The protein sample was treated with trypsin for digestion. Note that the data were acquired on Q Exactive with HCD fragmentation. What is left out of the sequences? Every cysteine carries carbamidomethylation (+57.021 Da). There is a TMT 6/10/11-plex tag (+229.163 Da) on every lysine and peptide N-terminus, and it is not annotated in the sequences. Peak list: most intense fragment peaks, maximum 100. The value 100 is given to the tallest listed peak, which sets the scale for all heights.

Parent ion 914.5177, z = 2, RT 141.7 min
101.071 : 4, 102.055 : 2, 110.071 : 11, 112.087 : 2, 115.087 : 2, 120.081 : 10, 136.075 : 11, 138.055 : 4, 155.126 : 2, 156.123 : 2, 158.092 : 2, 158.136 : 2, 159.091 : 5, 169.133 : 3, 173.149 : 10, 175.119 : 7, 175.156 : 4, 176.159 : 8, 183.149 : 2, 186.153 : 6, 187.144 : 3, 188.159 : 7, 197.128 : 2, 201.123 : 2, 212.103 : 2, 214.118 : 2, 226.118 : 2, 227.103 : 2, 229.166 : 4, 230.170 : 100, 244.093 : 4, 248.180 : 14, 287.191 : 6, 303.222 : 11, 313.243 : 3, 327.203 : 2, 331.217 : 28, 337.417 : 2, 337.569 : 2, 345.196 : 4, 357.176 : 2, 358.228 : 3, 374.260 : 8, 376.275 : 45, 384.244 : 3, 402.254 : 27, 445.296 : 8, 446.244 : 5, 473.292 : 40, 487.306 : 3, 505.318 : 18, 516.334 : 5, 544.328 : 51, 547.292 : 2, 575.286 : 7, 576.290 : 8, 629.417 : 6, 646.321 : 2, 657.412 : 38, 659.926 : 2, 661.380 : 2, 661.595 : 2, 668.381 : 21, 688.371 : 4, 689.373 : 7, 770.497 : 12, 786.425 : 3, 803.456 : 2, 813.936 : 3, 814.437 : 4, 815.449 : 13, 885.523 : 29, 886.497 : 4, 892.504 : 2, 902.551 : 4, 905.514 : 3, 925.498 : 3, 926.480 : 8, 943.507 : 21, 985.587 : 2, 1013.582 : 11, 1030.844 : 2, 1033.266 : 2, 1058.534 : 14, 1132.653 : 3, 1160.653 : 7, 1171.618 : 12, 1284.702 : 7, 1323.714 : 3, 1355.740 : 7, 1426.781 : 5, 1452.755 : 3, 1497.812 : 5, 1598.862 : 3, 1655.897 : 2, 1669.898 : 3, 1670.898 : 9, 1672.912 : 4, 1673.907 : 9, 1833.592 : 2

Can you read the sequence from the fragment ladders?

For precursor m/z 914.5177 and charge 2+: neutral mass 1827.021 Da.

Here is the y series, read from the C-terminus and starting from water plus a proton (19.018):
y1 376.275: +357.257 = K(+229.16)
y2 505.318: +129.043 = E
y3 668.381: +163.063 = Y
y4 815.449: +147.068 = F
y5 943.507: +128.058 = Q
y6 1058.534: +115.027 = D
y7 1171.618: +113.084 = L/I
y8 1284.702: +113.084 = L/I
y9 1355.740: +71.038 = A
y10 1426.781: +71.041 = A
y11 1497.812: +71.031 = A
From the final y ion to the whole peptide (MH+): 330.22 = T with the terminal +229.16

b series read N-terminus first; origin at a proton (1.007):
b1 331.217: +330.210 = T with the terminal +229.16
b2 402.254: +71.037 = A
b3 473.292: +71.038 = A
b4 544.328: +71.036 = A
b5 657.412: +113.084 = L/I
b6 770.497: +113.085 = L/I
b7 885.523: +115.026 = D
b8 1013.582: +128.059 = Q
b9 1160.653: +147.071 = F
b10 1323.714: +163.061 = Y
b11 1452.755: +129.041 = E
From the last b ion up to MH+ less water: 357.26 = K(+229.16)

TAAALLDQFYEK matches; calculated mass 1827.018 Da. Telling L from I takes more than these masses.

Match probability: 99%
Peaks accounted for: 230.17 [tag ion]; 544.33 [b(4)]; 376.28 [y(1)]; 473.29 [b(3)]; 657.41 [b(5)]; 885.52 [b(7)]; 331.22 [b(1)]; 402.25 [b(2)]; 943.51 [y(5)]; 668.38 [y(3)]; 505.32 [y(2)]; 1058.53 [y(6)]; 815.45 [y(4)]; 770.50 [b(6)]; 1171.62 [y(7)]; 1013.58 [b(8)]; 303.22 [a(1)]; 136.08 [immonium Y]; 120.08 [immonium F]; 926.48 [y(5)-NH3]; 374.26 [a(2)]; 445.30 [a(3)]; 1355.74 [y(9)]; 1284.70 [y(8)]; 1160.65 [b(9)]; 629.42 [a(5)]; 516.33 [a(4)]; 1426.78 [y(10)]; 1497.81 [y(11)]; 101.07 [immonium Q]; 244.09 [internal DQ]; 925.50 [y(5)-H2O]; 1452.76 [b(11)]; 1132.65 [a(9)]; 905.51 [parent-H2O++]; 384.24 [b(2)-H2O]; 1323.71 [b(10)]; 487.31 [y(2)-H2O]; 357.18 [internal LDQ]; 985.59 [a(8)]; 214.12 [internal AAA]; 327.20 [internal AAAL]; 102.06 [immonium E]